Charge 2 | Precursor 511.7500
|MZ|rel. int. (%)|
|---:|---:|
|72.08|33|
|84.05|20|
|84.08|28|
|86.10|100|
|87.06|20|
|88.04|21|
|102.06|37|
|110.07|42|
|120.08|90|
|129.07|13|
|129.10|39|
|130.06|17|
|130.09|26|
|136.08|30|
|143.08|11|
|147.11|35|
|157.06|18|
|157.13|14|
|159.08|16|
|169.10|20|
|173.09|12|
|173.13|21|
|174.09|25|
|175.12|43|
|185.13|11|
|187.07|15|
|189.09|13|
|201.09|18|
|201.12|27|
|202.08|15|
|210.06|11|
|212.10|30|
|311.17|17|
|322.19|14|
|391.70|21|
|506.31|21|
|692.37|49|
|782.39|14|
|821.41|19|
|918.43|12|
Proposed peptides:
* NSEGEALFR (prob. 99%)
Modifications: none; Calculated monoisotopic mass: 1021.4829 Da; Error: +2.5 ppm; Backbone bonds with an ion: 5 of 8; Source protein: Moesin/ezrin/radixin homolog 1 (frm-1, G5EEG8)
Assignments: 175.12 (y1) | 322.19 (y2) | 506.31 (y4) | 692.37 (y6) | 821.41 (y7) | 202.08 (b2) | 87.06 (a1) | 174.09 (a2) | 84.05 (E-H2O immonium) | 86.10 (L/I immonium) | 102.06 (E immonium) | 120.08 (F immonium)

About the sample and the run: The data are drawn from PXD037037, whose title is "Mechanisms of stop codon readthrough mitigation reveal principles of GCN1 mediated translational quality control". Species listed for the study: Caenorhabditis elegans and Homo sapiens. enzyme=trypsin. MS2 spectra: HCD, acquired on Q Exactive HF.